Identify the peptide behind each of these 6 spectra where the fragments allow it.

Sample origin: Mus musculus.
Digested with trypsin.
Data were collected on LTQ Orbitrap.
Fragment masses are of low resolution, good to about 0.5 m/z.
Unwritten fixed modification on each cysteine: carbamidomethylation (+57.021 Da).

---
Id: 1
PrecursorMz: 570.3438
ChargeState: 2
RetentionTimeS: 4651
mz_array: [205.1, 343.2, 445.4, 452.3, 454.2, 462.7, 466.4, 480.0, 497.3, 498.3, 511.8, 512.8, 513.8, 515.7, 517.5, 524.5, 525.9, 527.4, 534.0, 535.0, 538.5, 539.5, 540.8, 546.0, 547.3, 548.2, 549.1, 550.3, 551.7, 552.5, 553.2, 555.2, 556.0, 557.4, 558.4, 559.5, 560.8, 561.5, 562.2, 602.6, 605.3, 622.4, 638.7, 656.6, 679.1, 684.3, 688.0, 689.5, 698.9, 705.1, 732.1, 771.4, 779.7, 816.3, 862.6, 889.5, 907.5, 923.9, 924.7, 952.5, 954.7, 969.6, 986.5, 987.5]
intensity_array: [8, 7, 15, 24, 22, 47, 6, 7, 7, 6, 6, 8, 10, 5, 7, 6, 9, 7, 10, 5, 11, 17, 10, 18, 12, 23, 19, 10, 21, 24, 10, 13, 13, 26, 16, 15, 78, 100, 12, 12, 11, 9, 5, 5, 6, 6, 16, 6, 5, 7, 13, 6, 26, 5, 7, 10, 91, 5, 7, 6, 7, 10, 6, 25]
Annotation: y4+ 452.3 | y7+ +TLL 779.7 | y8+ +Q 907.5 | y8++ 454.2 | b9+ 987.5 | y8-H2O+ 889.5 | b3-H2O+ 343.2 | b9-H2O+ 969.6 | a2+ 205.1 | p-H2O++ 561.5
Peptide call: TMQTLLSLVK[+6.0201] (50%)
Neutral mass: 1138.673 Da

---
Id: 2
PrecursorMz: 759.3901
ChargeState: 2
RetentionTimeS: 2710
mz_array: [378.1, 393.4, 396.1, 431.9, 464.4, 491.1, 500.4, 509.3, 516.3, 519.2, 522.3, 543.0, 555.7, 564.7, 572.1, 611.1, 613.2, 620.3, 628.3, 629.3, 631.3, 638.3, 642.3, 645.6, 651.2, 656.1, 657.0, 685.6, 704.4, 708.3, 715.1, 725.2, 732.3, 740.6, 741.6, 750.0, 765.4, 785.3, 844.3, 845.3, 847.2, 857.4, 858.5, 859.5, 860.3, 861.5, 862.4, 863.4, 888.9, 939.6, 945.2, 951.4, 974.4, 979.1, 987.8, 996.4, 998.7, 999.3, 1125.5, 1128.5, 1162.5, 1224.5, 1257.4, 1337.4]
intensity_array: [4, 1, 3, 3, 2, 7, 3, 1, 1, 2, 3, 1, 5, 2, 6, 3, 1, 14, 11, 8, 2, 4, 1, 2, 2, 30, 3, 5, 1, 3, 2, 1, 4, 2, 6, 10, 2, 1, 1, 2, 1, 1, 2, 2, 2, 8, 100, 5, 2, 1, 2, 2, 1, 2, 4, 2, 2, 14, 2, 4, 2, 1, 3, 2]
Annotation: y4+ 522.3 | y6+ +GE 708.3 | y8+ +PG 862.4 | y9+ +H 999.3 | y9++ 500.4 | y10+ +E 1128.5 | y10++ 564.7 | b5+ 656.1 | b9+ 996.4 | b12+ +EVL 1337.4 | y10-H2O++ 555.7 | y11-H2O++ 620.3 | b5-H2O+ 638.3 | a4+ 491.1 | a5+ 628.3 | p-H2O++ 750.0 | b5+ iso1 657.0 | y8+ iso1 863.4
Peptide call: FLEEHPGGEEVLR[+6.0201] (99%)
Molecular formula: C61[13C]6H102N18O22; Share of listed intensity explained: 67%; Bond coverage: 6 of 12; Neutral mass: 1516.766 Da; Order taken from the database: F1-E3, P6-G7, G8-E9, E10-L12

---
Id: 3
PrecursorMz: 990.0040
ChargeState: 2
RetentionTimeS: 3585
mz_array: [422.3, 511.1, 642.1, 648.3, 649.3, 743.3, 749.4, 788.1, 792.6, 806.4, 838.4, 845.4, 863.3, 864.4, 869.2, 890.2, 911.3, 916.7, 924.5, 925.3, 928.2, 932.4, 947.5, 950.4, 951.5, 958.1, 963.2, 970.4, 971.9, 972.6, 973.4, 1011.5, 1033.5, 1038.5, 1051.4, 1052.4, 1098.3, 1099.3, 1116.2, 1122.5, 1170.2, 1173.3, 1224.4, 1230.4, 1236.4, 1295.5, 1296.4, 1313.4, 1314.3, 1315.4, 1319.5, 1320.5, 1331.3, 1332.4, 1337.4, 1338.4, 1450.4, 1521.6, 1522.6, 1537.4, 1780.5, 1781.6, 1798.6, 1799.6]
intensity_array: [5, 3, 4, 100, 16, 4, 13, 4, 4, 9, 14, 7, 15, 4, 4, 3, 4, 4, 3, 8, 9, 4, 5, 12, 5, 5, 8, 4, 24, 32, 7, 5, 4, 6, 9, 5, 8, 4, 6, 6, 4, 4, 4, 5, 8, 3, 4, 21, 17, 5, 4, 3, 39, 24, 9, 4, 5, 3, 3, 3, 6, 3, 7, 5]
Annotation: y3+ +QIR[+6.0201] 422.3 | y5+ +PE 648.3 | y6+ +T 749.4 | y7+ +G 806.4 | y8+ +G 863.3 | y9+ +S 950.4 | y10+ +T 1051.4 | y11+ +A 1122.5 | y12+ +N 1236.4 | y13+ +T 1337.4 | y15+ +AI 1521.6 | y18++ +AAW 925.3 | b6+ 642.1 | b7+ +T 743.3 | b9+ +NA 928.2 | b11+ +TS 1116.2 | b12+ +G 1173.3 | b13+ +G 1230.4 | b14+ +T 1331.3 | b18+ 1798.6 | y7-H2O+ 788.1 | y9-H2O+ 932.4 | y13-H2O+ 1319.5 | b5-H2O+ 511.1 | b9-NH3+ 911.3 | b10-H2O+ 1011.5 | b11-H2O+ 1098.3 | b14-H2O+ 1313.4 | b18-H2O+ 1780.5 | y5+ iso1 649.3 | y8+ iso1 864.4 | y9+ iso1 951.5 | y10+ iso1 1052.4 | b14-H2O+ iso1 1314.3 | b14+ iso1 1332.4 | y13+ iso1 1338.4 | y15+ iso1 1522.6 | b18+ iso1 1799.6
Peptide call: EAAWAITNATSGGTPEQIR[+6.0201] (99%)
Molecular formula: C78[13C]6H133N25O30; Share of listed intensity explained: 71%; Bond coverage: 13 of 18; Neutral mass: 1977.993 Da; Order taken from the database: A2-W4, A5-I6, P15-E16, Q17-I18

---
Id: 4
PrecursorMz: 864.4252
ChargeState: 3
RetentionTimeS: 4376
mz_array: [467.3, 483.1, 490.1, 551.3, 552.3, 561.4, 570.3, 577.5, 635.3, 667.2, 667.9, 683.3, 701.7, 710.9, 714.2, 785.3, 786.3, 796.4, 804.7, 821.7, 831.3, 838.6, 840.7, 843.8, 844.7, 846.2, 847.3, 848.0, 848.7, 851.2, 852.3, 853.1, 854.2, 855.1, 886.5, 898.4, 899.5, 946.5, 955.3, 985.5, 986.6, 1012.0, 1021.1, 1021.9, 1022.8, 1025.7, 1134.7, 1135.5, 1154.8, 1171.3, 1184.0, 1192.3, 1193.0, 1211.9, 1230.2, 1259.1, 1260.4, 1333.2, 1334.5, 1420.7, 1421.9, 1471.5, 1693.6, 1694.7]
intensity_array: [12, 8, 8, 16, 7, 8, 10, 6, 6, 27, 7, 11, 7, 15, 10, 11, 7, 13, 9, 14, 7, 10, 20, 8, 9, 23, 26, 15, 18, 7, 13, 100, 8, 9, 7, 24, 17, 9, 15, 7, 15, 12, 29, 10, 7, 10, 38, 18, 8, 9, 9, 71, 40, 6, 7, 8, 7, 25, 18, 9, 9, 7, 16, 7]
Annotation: y5+ 483.1 | y6+ +S 570.3 | y7+ +L 683.3 | y8+ +L 796.4 | y9++ +H 467.3 | y11++ +ST 561.4 | y13++ +PD 667.2 | y14+ +S 1420.7 | y14++ 710.9 | y16+ +SW 1693.6 | y16++ 847.3 | y19++ +YAI 1021.1 | y22++ +GGI 1134.7 | y23++ +D 1192.3 | y24++ +H 1260.4 | y24+++ 840.7 | b6+ 551.3 | b7+ +Y 714.2 | b8+ +A 785.3 | b10+ +IS 985.5 | b18++ 955.3 | y14-H2O++ 701.7 | y16-H2O++ 838.6 | b9+ or b17++ 898.4 | b6+ iso1 552.3 | b8+ iso1 786.3 | y16+ iso1 1694.7
Peptide call: AHDGGIYAISWSPDSTHLLSASGDK[+6.0201] (99%)
Molecular formula: C107[13C]6H169N31O39; Share of listed intensity explained: 46%; Bond coverage: 16 of 24; Neutral mass: 2590.254 Da; Order taken from the database: G4-I6, P13-D14, S15-T16, A21-K25

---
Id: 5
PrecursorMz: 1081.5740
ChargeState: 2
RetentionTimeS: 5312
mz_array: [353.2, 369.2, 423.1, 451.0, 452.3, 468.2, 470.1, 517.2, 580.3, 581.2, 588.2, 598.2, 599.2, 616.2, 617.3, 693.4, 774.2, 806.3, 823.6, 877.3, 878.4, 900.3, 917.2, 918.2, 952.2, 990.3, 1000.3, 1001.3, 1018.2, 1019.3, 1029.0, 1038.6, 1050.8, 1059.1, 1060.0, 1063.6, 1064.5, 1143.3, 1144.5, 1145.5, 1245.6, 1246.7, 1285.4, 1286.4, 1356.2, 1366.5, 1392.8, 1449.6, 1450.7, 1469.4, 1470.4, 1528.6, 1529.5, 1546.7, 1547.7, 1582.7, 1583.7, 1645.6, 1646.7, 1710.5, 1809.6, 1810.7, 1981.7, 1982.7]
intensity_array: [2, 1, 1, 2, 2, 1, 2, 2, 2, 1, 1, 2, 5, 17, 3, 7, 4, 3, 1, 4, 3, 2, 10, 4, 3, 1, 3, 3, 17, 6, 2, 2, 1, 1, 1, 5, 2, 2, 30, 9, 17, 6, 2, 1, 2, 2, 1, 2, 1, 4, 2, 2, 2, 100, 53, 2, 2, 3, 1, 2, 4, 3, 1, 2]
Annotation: y5+ 580.3 | y6+ +L 693.4 | y7+ +I 806.3 | y8+ +A 877.3 | y11+ +PGL 1144.5 | y12+ +T 1245.6 | y14+ +GF 1449.6 | y15+ +P 1546.7 | y15++ 774.2 | y16+ +V 1645.6 | y18++ +EQ 952.2 | b5+ 616.2 | b8+ +PGF 917.2 | b9+ +T 1018.2 | b14+ 1469.4 | b15+ +L 1582.7 | b17+ +QV 1809.6 | y15-H2O+ 1528.6 | b5-H2O+ 598.2 | b5-NH3+ 599.2 | b9-H2O+ 1000.3 | b9-NH3+ 1001.3 | b5+ iso1 617.3 | y8+ iso1 878.4 | b8+ iso1 918.2 | b9+ iso1 1019.3 | y11+ iso1 1145.5 | y12+ iso1 1246.7 | y14+ iso1 1450.7 | b14+ iso1 1470.4 | y15+ iso1 1547.7 | b15+ iso1 1583.7 | y16+ iso1 1646.7 | b17+ iso1 1810.7
Peptide call: MQEQVPGFTPGLAILQVGDR[+6.0201] (99%)
Molecular formula: C89[13C]6H154N26O29S; Share of listed intensity explained: 87%; Bond coverage: 11 of 19; Neutral mass: 2161.133 Da; Order taken from the database: M1-Q2, E3-Q4, G7-F8, P10-L12, Q16-V17, G18-R20

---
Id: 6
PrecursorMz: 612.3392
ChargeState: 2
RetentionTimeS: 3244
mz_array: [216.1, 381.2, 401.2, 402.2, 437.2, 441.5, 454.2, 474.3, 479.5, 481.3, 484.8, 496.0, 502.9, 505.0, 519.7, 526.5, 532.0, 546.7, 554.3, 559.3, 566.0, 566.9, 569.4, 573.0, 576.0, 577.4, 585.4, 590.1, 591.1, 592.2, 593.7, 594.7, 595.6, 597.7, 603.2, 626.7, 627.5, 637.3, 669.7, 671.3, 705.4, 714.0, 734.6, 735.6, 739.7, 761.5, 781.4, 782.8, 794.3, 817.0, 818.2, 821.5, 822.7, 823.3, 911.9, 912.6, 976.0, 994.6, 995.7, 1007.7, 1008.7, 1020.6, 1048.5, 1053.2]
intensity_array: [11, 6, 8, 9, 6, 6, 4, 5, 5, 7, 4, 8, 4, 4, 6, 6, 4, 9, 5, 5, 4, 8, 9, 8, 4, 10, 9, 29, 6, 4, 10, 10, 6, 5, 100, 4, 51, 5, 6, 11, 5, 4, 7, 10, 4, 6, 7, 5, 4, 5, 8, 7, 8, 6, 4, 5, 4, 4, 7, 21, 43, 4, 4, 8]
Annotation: y4+ 454.2 | y7+ +PAL 735.6 | y8+ +S 822.7 | y9+ +W 1008.7 | b2+ +SQ 216.1 | b3+ +W 402.2 | p-H2O++ 603.2
Peptide call: SQWSPALTISK[+6.0201] (90%)
Molecular formula: C49[13C]6H88N14O17; Share of listed intensity explained: 30%; Bond coverage: 4 of 10; Neutral mass: 1222.664 Da; Order taken from the database: S1-Q2, P5-L7, T8-K11